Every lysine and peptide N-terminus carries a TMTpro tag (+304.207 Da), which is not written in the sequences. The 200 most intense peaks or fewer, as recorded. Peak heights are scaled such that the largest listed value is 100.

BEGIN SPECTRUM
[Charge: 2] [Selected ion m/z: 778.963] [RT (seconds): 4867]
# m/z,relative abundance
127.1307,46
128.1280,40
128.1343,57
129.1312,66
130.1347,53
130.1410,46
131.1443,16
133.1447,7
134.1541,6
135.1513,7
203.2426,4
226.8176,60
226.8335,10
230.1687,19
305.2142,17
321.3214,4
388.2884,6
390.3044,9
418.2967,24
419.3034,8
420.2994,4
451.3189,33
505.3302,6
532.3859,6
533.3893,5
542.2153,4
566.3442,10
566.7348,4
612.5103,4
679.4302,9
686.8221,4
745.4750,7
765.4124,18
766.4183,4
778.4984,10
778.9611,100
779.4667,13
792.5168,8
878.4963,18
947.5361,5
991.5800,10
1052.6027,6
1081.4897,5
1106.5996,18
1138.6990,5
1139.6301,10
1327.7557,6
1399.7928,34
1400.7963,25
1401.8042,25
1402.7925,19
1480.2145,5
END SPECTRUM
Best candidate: LSMELLDK
Certainty: confident, 99%
Other contenders: -
Theoretical neutral mass: 1555.9141 Da | Cleavages seen: 6 of 7 | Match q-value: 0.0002 | Protein's organism: Bdellovibrio bacteriovorus | Residues whose order the peaks leave open: M3-E4
Ion assignments:
- 127.1307: tag reporter
- 128.1280: tag reporter
- 128.1343: tag reporter
- 129.1312: tag reporter
- 130.1347: tag reporter
- 130.1410: tag reporter
- 131.1443: tag reporter
- 133.1447: tag reporter
- 134.1541: tag reporter
- 135.1513: tag reporter
- 305.2142: intact tag
- 390.3044: a_1
- 418.2967: b_1
- 419.3034: b_1 M+1
- 451.3189: y_1
- 505.3302: b_2
- 566.3442: y_2
- 679.4302: y_3
- 765.4124: b_4
- 766.4183: b_4 M+1
- 778.9611: precursor²⁺
- 779.4667: precursor²⁺ M+1
- 792.5168: y_4
- 878.4963: b_5
- 991.5800: b_6
- 1052.6027: y_6
- 1106.5996: b_7
- 1139.6301: y_7

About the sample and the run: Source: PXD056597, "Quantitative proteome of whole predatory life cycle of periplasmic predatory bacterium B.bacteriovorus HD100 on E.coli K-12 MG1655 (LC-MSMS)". The sample is from Bdellovibrio bacteriovorus HD100. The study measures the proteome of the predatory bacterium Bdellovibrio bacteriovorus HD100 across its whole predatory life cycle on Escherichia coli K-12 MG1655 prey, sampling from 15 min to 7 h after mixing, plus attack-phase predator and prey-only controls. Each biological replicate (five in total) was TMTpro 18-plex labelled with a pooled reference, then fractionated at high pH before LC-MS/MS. Sample conditions: strain: HD100 and K-12 MG1655; material: cell pellet; genotype: wild type; medium: Ca/HEPES buffer. The proteins were cleaved with trypsin. Spectra from Orbitrap Fusion Lumos.